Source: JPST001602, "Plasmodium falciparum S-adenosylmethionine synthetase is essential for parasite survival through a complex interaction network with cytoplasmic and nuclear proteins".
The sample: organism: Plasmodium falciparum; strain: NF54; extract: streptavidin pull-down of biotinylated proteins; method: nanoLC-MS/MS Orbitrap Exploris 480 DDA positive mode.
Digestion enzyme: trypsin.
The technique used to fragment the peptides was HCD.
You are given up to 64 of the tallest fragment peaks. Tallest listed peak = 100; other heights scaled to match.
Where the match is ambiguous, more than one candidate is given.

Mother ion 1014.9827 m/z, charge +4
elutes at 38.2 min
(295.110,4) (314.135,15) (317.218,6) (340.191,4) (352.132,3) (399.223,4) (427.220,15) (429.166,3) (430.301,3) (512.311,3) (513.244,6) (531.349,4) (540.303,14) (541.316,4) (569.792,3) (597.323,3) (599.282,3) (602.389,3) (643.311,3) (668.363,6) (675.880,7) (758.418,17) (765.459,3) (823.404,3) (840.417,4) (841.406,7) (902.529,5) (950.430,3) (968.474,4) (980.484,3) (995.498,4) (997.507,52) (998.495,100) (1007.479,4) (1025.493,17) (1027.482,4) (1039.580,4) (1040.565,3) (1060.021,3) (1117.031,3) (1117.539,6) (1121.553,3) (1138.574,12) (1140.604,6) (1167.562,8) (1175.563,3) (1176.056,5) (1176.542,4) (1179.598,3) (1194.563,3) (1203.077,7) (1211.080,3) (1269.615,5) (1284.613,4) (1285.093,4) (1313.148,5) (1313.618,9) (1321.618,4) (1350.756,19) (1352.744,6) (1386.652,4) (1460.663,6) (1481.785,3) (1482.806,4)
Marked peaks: 317.22 -> y3 +LGK | 430.30 -> y4 +L | 531.35 -> y5 +T | 602.39 -> y6 +A | 765.46 -> y7 +Y | 1039.58 -> y9 +HH | 1140.60 -> y10 +T | 1350.76 -> y12 +PL | 675.88 -> y12^2 | 1481.79 -> y13 +M | 1117.03 -> y19^2 | 1167.56 -> y20^2 +T | 1203.08 -> y21^2 +A | 1284.61 -> y22^2 +Y | 1386.65 -> y24^2 +FG | 314.14 -> b3 +SPE | 427.22 -> b4 +L | 540.30 -> b5 +I | 597.32 -> b6 +G | 668.36 -> b7 +A | 840.42 -> b9 +GD | 968.47 -> b10 +Q | 1025.49 -> b11 +G | 1138.57 -> b12 +I | 1194.56 -> y21-17^2 | 1007.48 -> b11-18 | 1121.55 -> b12-17 | 399.22 -> a4 | 512.31 -> a5 | 352.13 -> internal M[Oxidation]FG | 1117.54 -> y19^2 iso1
Putative peptide: SPELIGAGDQGIM[Oxidation]FGYATDETENYMPLTHHYATLLGK (prob. 98%)
Modified residues: oxidation on M13 | Chemical formula: C180H270N44O59S2 | Calculated mass: 4055.8921 Da | Share of listed intensity explained: 41% | Bond coverage: 23 of 36 | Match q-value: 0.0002 | Measured neutral mass: 4055.902 Da